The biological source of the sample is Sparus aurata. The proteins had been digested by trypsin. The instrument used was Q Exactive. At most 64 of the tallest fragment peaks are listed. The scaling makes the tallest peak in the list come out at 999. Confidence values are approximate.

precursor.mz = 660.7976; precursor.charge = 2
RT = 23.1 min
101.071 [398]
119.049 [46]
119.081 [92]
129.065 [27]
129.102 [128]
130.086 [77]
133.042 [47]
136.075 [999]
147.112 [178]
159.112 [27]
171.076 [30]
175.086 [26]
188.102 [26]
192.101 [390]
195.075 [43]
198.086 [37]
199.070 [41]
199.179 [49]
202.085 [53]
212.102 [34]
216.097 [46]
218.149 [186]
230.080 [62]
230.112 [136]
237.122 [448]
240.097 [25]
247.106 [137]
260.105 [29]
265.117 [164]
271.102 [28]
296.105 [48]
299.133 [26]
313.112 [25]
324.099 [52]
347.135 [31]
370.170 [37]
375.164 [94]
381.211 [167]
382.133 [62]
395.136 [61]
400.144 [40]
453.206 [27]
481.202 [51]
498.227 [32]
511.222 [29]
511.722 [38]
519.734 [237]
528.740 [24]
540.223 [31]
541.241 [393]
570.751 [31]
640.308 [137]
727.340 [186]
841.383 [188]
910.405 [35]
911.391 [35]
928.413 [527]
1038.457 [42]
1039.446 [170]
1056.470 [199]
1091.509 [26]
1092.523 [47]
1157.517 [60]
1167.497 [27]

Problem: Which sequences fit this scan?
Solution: YTQSNSVC(cam)YAK (secure)

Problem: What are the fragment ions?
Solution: 101.07 (imm. Q) | 129.10 (y1-H2O) | 130.09 (y1-NH3) | 133.04 (imm. C(cam)) | 136.08 (imm. Y) | 147.11 (y1) | 188.10 (int QS-CO) | 198.09 (int QS-H2O) | 212.10 (int TQ-H2O) | 216.10 (int QS) | 218.15 (y2) | 230.11 (int TQ) | 237.12 (a2) | 247.11 (b2-H2O) | 260.11 (int VC(cam)) | 265.12 (b2) | 296.11 (int C(cam)Y-CO) | 324.10 (int C(cam)Y) | 347.14 (int SVC(cam)) | 375.16 (b3-H2O) | 381.21 (y3) | 395.14 (int C(cam)YA) | 519.73 (y9-H2O 2+) | 528.74 (y9 2+) | 541.24 (y4) | 570.75 (y10-NH3 2+) | 640.31 (y5) | 727.34 (y6) | 841.38 (y7) | 910.41 (y8-H2O) | 911.39 (y8-NH3) | 928.41 (y8) | 1038.46 (y9-H2O) | 1039.45 (y9-NH3) | 1056.47 (y9) | 1157.52 (y10)

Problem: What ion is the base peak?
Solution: The annotation at m/z 136.075 is imm. Y, which stands for the immonium ion of tyrosine.